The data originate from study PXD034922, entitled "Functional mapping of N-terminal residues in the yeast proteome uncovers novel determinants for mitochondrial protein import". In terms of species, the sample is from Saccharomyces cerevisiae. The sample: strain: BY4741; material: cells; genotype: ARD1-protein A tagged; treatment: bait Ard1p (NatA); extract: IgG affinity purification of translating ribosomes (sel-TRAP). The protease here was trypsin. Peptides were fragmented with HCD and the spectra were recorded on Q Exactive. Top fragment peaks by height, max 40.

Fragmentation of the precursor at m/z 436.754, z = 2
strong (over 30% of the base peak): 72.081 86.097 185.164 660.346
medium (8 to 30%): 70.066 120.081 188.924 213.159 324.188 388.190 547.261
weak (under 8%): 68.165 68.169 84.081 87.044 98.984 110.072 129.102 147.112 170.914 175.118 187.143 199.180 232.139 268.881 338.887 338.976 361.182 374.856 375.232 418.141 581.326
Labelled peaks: Imm-V 72.081; Imm-L/I 86.097; y1 175.118; a2 185.164; b2 213.159; y2 232.139; y3 361.182; y4 547.261; y5 660.346
Call: VLIWEGR, 99%
Chemical formula: C41H65N11O10 | Monoisotopic mass: 871.4916 Da | Protein: Vacuolar morphogenesis protein 6 (VAM6, Q07468) | Observed mass: 871.493 Da | Order taken from the database: V1-L2